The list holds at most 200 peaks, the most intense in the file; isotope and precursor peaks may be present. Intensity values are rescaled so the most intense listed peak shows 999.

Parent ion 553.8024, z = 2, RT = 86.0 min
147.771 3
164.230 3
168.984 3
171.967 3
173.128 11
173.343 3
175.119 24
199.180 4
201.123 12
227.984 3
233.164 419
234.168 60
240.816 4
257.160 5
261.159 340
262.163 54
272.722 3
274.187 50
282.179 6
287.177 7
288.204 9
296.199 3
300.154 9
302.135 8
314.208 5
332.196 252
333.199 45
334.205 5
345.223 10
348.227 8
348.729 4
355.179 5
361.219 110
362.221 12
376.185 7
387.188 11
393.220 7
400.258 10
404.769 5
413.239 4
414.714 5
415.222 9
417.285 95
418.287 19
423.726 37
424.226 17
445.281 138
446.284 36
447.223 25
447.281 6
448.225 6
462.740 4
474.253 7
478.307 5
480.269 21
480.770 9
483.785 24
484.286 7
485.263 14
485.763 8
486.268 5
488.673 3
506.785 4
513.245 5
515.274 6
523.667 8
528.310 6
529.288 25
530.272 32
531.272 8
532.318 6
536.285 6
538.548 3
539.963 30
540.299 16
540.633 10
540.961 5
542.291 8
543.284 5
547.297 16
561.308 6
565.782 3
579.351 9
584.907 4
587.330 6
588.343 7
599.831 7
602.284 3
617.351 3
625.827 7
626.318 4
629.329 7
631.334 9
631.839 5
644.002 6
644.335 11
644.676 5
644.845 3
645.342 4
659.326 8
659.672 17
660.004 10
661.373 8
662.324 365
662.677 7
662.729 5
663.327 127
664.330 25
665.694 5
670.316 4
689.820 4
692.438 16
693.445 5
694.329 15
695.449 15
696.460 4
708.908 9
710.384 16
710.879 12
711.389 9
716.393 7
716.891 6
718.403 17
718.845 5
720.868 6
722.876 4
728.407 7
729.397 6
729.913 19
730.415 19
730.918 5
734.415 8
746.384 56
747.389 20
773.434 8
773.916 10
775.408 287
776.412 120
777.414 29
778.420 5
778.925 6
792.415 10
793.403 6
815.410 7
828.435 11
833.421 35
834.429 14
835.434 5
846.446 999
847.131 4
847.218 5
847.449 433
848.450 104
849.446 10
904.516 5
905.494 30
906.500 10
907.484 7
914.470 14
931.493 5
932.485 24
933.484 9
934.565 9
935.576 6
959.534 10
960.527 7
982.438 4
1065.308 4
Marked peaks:
m/z 175.119: y_1+
m/z 233.164: a_2+
m/z 234.168: a_2+ iso1
m/z 257.160: y_2-NH3+
m/z 261.159: b_2+
m/z 262.163: b_2+ iso1
m/z 274.187: y_2+
m/z 300.154: internal ALN[+0.9840]
m/z 332.196: b_3+
m/z 333.199: b_3+ iso1
m/z 334.205: b_3+ iso2
m/z 361.219: y_3+
m/z 362.221: y_3+ iso1
m/z 413.239: internal LALN[+0.9840]
m/z 417.285: a_4+
m/z 418.287: a_4+ iso1
m/z 423.726: y_7++
m/z 424.226: y_7++ iso1
m/z 445.281: b_4+
m/z 446.284: b_4+ iso1
m/z 480.269: y_8++
m/z 480.770: y_8++ iso1
m/z 529.288: y_4-H2O+
m/z 530.272: y_4-NH3+
m/z 531.272: y_4-NH3+ iso1
m/z 542.291: b_5-H2O+
m/z 543.284: b_5-NH3+
m/z 547.297: y_4+
m/z 662.324: y_5+
m/z 663.327: y_5+ iso1
m/z 664.330: y_5+ iso2
m/z 746.384: b_6+
m/z 747.389: b_6+ iso1
m/z 775.408: y_6+
m/z 776.412: y_6+ iso1
m/z 777.414: y_6+ iso2
m/z 778.420: y_6+ iso3
m/z 815.410: b_7-H2O+
m/z 828.435: y_7-H2O+
m/z 833.421: b_7+
m/z 834.429: b_7+ iso1
m/z 835.434: b_7+ iso2
m/z 846.446: y_7+
m/z 847.449: y_7+ iso1
m/z 848.450: y_7+ iso2
m/z 849.446: y_7+ iso3
m/z 914.470: b_8-H2O+
m/z 932.485: b_8+
m/z 933.484: b_8+ iso1
m/z 959.534: y_8+
Candidate: FLALN[+0.9840]WSVR
ID confidence: high, 99%
Lower-ranked matches: none close
Molecular formula: C53H79N13O13 | Mass error: -1.6 ppm | Backbone bonds with an ion: 8 of 8 | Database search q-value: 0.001

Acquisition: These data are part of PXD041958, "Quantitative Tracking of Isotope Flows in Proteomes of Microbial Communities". Sample conditions: organism: acid mine drainage microbial community; material: biofilm; time: time point 0; setting: laboratory bioreactor, 40 °C, aerobic. Proteins were digested with trypsin. MS2 spectra: CID, acquired on LTQ Orbitrap Velos.